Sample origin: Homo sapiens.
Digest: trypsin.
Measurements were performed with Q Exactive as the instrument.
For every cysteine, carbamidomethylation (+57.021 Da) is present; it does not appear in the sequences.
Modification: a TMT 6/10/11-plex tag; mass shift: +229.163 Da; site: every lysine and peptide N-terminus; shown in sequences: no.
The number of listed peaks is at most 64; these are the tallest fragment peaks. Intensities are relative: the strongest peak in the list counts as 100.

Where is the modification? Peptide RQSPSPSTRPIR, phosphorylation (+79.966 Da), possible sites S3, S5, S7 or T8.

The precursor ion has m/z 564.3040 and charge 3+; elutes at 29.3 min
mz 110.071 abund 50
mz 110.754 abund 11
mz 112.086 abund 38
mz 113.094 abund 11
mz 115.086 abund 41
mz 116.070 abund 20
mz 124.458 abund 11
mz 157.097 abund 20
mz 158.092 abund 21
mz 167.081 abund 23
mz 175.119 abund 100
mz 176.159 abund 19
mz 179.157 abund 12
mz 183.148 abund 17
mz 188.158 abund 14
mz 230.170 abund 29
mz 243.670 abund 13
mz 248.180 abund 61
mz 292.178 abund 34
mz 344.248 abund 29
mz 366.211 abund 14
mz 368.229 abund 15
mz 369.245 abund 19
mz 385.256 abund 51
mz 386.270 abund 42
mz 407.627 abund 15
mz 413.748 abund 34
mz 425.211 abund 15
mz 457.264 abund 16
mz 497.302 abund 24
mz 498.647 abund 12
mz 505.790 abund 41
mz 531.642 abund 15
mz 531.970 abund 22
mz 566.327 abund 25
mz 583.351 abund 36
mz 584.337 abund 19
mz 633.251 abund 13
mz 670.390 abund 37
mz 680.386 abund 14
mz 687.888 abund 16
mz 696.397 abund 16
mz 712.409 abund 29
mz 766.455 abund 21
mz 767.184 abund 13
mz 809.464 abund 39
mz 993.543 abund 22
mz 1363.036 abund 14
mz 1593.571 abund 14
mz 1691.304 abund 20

The modification sits at S3, so the peptide is RQS(ph)PSPSTRPIR. The signal assigned to y8²⁺ at 457.264 and y9²⁺ at 505.790 is compatible with S3 and not with S5. Supporting ion data: y7²⁺ at 413.748, y8²⁺ at 457.264 and y9²⁺ at 505.790. Fit: S3, not S7. The ion evidence from y7²⁺ at 413.748, y8²⁺ at 457.264 and y9²⁺ at 505.790 matches a modified S3 and not a modification on T8.

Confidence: 99%
Ion assignments: immonium R-NH3 at 112.086; y1-NH3 at 158.092; y1 at 175.119; intact tag at 230.170; b3-H3PO4²⁺ at 292.178; y3-NH3 at 368.229; y3 at 385.256; b1 at 386.270; y7²⁺ at 413.748; y8²⁺ at 457.264; b2-NH3 at 497.302; y9²⁺ at 505.790; parent-H3PO4³⁺ at 531.642; b3-H3PO4 at 583.351; y6-NH3 at 712.409; y7-NH3 at 809.464; y9-NH3 at 993.543